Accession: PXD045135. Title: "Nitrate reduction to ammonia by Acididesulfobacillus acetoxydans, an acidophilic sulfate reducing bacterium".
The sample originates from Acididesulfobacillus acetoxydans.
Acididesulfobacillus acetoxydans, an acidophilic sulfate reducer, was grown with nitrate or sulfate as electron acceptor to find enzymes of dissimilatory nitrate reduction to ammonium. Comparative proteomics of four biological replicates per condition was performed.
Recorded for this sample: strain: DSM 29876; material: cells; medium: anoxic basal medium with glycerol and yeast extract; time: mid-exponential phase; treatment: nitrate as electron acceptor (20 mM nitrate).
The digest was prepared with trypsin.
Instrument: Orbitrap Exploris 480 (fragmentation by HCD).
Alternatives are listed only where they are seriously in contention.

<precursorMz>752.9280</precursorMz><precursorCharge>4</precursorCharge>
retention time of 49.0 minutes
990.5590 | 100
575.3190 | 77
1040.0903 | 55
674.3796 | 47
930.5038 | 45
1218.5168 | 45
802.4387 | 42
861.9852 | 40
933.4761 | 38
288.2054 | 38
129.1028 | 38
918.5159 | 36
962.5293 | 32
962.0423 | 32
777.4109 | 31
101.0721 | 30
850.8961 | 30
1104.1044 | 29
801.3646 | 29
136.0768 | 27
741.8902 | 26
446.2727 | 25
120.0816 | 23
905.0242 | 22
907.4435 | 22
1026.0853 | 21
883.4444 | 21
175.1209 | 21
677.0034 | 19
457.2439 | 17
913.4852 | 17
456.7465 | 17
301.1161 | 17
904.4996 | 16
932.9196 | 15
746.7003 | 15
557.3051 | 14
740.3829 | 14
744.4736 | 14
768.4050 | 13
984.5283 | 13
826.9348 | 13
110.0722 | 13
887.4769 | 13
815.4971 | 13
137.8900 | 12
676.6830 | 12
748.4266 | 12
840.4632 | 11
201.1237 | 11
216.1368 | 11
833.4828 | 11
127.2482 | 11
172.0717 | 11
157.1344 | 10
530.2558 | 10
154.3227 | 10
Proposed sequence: ITEEALREIIARAAQGISGVQQVESALR
Assignment confidence: 0.90
Modified residues: none
Calculated mass: 3007.6414 Da
Backbone bonds with an ion: 12 of 27
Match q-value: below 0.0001
Source protein: Asp23 family (DEACI_2503, A0A8S0W8V8)
Organism: Acididesulfobacillus acetoxydans
Neutral mass: 3007.683 Da
Ions assigned: 101.0721 imm. Q | 175.1209 y1 | 201.1237 internal-IS | 288.2054 y2 | 446.2727 y4 | 456.7465 y8-H2O²⁺ | 457.2439 y8-NH3²⁺ | 557.3051 y5-H2O | 575.3190 y5 | 674.3796 y6 | 748.4266 parent-H2O⁴⁺ | 802.4387 y7 | 833.4828 b15²⁺ | 861.9852 b16²⁺ | 913.4852 y8-NH3 | 918.5159 b17²⁺ | 930.5038 y8 | 962.0423 b18²⁺ | 990.5590 b19²⁺ | 1040.0903 b20²⁺ | 1104.1044 b21²⁺